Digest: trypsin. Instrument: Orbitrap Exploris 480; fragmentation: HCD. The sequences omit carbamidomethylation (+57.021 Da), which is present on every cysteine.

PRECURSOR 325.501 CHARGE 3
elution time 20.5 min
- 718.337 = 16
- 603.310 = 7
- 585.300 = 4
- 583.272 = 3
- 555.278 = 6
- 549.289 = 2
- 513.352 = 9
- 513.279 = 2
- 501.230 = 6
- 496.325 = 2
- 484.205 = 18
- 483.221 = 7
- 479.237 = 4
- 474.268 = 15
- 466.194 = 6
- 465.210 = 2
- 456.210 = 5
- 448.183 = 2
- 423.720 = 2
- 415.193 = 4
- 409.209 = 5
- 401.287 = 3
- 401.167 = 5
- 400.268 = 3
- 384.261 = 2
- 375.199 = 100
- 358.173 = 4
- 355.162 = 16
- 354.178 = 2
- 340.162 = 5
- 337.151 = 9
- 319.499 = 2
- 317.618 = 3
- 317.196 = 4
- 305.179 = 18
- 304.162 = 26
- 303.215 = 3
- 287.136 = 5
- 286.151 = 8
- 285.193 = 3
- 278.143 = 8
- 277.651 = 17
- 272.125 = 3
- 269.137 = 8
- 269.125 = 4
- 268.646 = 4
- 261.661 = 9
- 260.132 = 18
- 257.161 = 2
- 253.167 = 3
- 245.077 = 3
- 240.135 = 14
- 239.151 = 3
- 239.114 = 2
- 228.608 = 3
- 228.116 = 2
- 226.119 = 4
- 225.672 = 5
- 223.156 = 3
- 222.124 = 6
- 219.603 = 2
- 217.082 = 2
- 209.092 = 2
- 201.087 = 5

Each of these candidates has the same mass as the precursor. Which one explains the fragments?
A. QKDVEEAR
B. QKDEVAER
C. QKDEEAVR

B. Series b and y, matched ions: 5 for A, 8 for B and 6 for C.

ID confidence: 99%
What each peak is: 304.162 is y(2), 375.199 is y(3), 474.268 is y(4), 603.310 is y(5), 718.337 is y(6), 423.720 is y(7)++, 257.161 is b(2), 501.230 is b(4), 286.151 is y(2)-H2O, 287.136 is y(2)-NH3, 358.173 is y(3)-NH3, 585.300 is y(5)-H2O, 239.151 is b(2)-H2O, 240.135 is b(2)-NH3, 354.178 is b(3)-H2O, 355.162 is b(3)-NH3, 483.221 is b(4)-H2O, 484.205 is b(4)-NH3, 583.272 is b(5)-NH3, 319.499 is p-H2O+++, 201.087 is internal-AE, 217.082 is internal-DE-CO, 245.077 is internal-DE